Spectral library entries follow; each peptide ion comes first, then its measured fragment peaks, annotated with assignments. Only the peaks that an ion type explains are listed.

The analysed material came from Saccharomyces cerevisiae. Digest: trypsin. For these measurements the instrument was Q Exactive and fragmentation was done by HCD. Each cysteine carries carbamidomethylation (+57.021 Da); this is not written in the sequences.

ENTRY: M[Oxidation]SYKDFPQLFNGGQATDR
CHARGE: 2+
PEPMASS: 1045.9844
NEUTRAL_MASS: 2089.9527
M/Z	Relative intensity	Annotation
136.075	144	imm. Y
175.118	213	y(1)
207.079	19	a(2)
226.118	76	int(PQ)
235.073	192	b(2)
290.145	21	y(2)
292.164	77	int(YK)
380.125	18	b(3)-H2O
391.195	71	y(3)
398.136	200	b(3)
407.191	18	int(YKD)
462.229	41	y(4)
577.259	115	b(5)-CH4SO
623.249	30	b(5)-H2O
641.257	208	b(5)
704.332	140	y(7)
724.328	211	b(6)-CH4SO
725.854	26	y(13)^2+
760.328	44	a(6)
788.327	165	b(6)
818.372	187	y(8)
928.941	27	y(16)^2+
965.439	259	y(9)
1013.979	200	prec-CH4SO^2+
1037.466	31	prec-NH3^2+
1037.977	76	prec-NH3^2+ M+1
1078.521	121	y(10)
1206.582	41	y(11)
1286.611	91	y(12)-NH3
1303.634	1000	y(12)
1450.702	251	y(13)
1565.727	294	y(14)
//
Confidence in the match: high, 99%

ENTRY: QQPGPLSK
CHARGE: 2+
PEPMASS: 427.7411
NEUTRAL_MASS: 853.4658
M/Z	Relative intensity	Annotation
129.102	264	y(1)-H2O
130.086	172	y(1)-NH3
147.112	130	y(1)
155.081	121	int(PG)
216.134	85	y(2)-H2O
234.144	311	y(2)
239.113	326	b(2)-H2O
240.097	365	b(2)-NH3
252.133	105	int(PGP)
257.123	99	b(2)
299.680	318	y(6)^2+
347.228	28	y(3)
365.217	130	int(PGPL)
393.187	100	b(4)-H2O
418.733	246	prec-H2O^2+
444.279	243	y(4)
452.248	93	int(PGPLS)
501.302	236	y(5)
580.342	41	y(6)-H2O
598.354	1000	y(6)
603.322	38	b(6)-H2O
//
Confidence in the match: high, 99%

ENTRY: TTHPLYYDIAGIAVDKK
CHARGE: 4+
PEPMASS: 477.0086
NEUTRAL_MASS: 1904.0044
M/Z	Relative intensity	Annotation
129.101	382	y(1)-H2O
130.085	63	y(1)-NH3
136.075	1000	imm. Y
143.117	151	int(GI-CO)
147.112	133	y(1)
157.133	57	int(IA-CO)
171.112	83	int(GI)
183.148	94	int(PL-CO)
185.127	75	int(IA)
201.122	359	int(DI-CO)
211.142	56	int(PL)
229.117	123	int(DI)
235.117	69	int(HP)
239.112	48	int(TH)
242.148	141	int(IAG)
244.127	192	int(DK)
251.101	57	int(YD-CO)
257.196	29	y(2)-H2O
275.206	305	y(2)
279.096	140	int(YD)
286.138	47	int(AVD)
313.184	51	int(AGIA)
322.149	106	b(3)-H2O
340.159	202	b(3)
348.202	27	int(HPL)
357.174	77	int(DIAG)
374.205	28	int(PLY)
390.233	166	y(3)
401.242	75	y(8)^2+
442.158	68	int(YYD)
489.299	173	y(4)
515.298	53	y(10)^2+
522.300	72	a(5)
532.284	29	b(5)-H2O
550.294	192	b(5)
560.336	420	y(5)
652.293	151	int(PLYYD)
685.363	67	a(6)
713.359	192	b(6)
730.440	254	y(7)
801.476	204	y(8)
914.563	43	y(9)
991.446	286	b(8)
//
Confidence in the match: high, 99%

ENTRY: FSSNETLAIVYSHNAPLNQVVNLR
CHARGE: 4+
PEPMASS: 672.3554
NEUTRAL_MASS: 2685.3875
M/Z	Relative intensity	Annotation
120.081	255	imm. F
136.075	81	imm. Y
175.119	146	y(1)
183.149	85	int(PL-CO)
200.139	41	int(LN-CO)
202.082	44	int(SN)
207.112	112	a(2)
211.144	52	int(PL)
214.118	31	int(VN)
217.097	34	b(2)-H2O
225.098	49	int(SH)
228.134	33	int(LN)
235.107	72	b(2)
243.108	57	int(NQ)
252.109	31	int(HN)
271.176	37	y(2)-NH3
288.202	63	y(2)
304.129	38	b(3)-H2O
325.186	94	int(PLN)
385.218	46	y(3)-NH3
402.245	207	y(3)
410.178	58	int(SHNA)
453.245	41	int(PLNQ)
484.287	32	y(4)-NH3
501.313	1000	y(4)
502.205	49	int(YSHN)
565.224	57	b(5)
600.381	457	y(5)
648.260	49	b(6)-H2O
666.272	47	b(6)
711.413	49	y(6)-NH3
728.440	173	y(6)
761.347	35	b(7)-H2O
825.456	45	y(7)-NH3
832.381	36	b(8)-H2O
842.482	157	y(7)
850.389	76	b(8)
963.476	35	b(9)
1035.589	40	y(9)-NH3
1052.621	98	y(9)
1123.656	48	y(10)
1634.781	31	b(15)
//
Confidence in the match: high, 99%

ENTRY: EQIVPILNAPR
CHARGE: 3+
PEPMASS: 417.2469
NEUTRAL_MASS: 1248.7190
M/Z	Relative intensity	Annotation
158.092	103	y(1)-NH3
175.119	184	y(1)
183.149	242	int(PI-CO)
185.165	52	int(IV-CO)
197.128	22	int(VP)
211.144	100	int(PI)
213.159	14	int(IV)
228.134	55	int(LN)
240.097	264	b(2)-H2O
241.082	12	b(2)-NH3
242.150	12	int(QI)
255.145	424	y(2)-NH3
258.108	323	b(2)
272.171	231	y(2)
283.140	21	int(NAP)
285.671	15	y(5)^2+
299.171	14	int(LNA)
310.212	16	int(IVP)
324.227	20	int(PIL)
326.183	51	y(3)-NH3
341.218	17	int(QIV)
343.208	212	y(3)
353.181	520	b(3)-H2O
371.191	365	b(3)
390.740	37	y(7)^2+
440.225	177	y(4)-NH3
442.265	40	a(4)
452.249	200	b(4)-H2O
457.251	1000	y(4)
470.260	252	b(4)
539.318	49	a(5)
549.301	12	b(5)-H2O
550.284	16	b(5)-NH3
553.309	63	y(5)-NH3
567.313	83	b(5)
570.334	693	y(5)
680.396	17	b(6)
683.417	55	y(6)
//
Confidence in the match: high, 99%